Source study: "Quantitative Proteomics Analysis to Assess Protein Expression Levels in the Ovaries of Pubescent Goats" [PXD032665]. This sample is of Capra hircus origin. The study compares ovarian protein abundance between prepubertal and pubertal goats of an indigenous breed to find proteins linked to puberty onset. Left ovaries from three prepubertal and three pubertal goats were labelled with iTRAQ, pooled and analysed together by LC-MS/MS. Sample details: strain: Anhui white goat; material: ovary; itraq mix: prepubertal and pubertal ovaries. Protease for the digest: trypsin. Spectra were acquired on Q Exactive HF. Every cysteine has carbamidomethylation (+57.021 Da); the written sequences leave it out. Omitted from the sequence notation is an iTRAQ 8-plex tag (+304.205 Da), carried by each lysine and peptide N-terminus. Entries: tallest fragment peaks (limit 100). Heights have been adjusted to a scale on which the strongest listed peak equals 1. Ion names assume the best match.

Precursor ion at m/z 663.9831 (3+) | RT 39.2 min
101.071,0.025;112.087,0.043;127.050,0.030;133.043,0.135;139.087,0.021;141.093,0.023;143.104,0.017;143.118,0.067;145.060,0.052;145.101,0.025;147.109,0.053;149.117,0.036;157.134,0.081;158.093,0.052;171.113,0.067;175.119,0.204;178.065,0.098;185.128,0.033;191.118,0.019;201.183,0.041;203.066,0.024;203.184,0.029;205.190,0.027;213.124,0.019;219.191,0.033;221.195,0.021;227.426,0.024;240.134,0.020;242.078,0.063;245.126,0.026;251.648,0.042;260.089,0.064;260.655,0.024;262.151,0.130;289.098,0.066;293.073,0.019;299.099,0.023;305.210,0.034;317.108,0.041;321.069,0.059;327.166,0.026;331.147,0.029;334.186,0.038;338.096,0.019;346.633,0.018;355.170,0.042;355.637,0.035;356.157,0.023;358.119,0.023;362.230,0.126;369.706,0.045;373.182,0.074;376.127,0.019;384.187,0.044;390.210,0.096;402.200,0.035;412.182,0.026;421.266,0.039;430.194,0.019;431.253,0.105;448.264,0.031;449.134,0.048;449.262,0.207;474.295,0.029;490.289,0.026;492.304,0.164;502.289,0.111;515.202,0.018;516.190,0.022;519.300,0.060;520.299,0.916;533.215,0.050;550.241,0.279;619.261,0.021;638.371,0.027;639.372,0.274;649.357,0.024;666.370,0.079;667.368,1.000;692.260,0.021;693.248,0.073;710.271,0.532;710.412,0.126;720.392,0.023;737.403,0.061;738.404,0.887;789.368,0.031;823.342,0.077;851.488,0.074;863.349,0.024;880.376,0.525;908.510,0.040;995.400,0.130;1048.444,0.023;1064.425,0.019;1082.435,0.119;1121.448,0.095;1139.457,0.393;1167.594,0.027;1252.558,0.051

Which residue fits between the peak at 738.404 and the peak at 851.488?
Gap: 113.084 | Match: leucine or isoleucine (L/I) | Residue mass: 113.084

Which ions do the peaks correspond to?
imm(Q): 101.071
imm(R-NH3): 112.087
internal GS-H2O: 127.050
imm(C(cam)): 133.043
internal IG-CO: 143.118
internal GS: 145.060
internal AI-CO: 157.134
y(1)-NH3: 158.093
internal IG: 171.113
y(1): 175.119
internal AI: 185.128
internal SD: 203.066
internal GSD-H2O: 242.078
y(2)-NH3: 245.126
internal GSD: 260.089
y(2): 262.151
internal CQ: 289.098
internal CC-CO: 293.073
whole tag: 305.210
internal GSDG: 317.108
internal CC: 321.069
y(5)-H2O^2+: 346.633
y(5)^2+: 355.637
internal CQS-H2O: 358.119
b(1): 362.230
y(3)-NH3: 373.182
internal CQS: 376.127
y(3): 390.210
y(6)^2+: 412.182
a(2): 421.266
b(2)-H2O: 431.253
b(2): 449.262
a(3): 492.304
b(3)-H2O: 502.289
b(3): 520.299
y(4)-NH3: 533.215
y(4): 550.241
a(4): 639.372
b(4)-H2O: 649.357
b(4): 667.368
y(5)-H2O: 692.260
y(5)-NH3: 693.248
y(5): 710.271
a(5): 710.412
b(5)-H2O: 720.392
b(5): 738.404
y(6): 823.342
b(6): 851.488
y(7)-NH3: 863.349
y(7): 880.376
b(7): 908.510
y(8): 995.400
y(9)-H2O: 1064.425
y(9): 1082.435
y(10)-H2O: 1121.448
y(10): 1139.457
b(10): 1167.594
y(11): 1252.558

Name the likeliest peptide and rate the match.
{"GSAFAIGSDGLCCQSR": "99%"}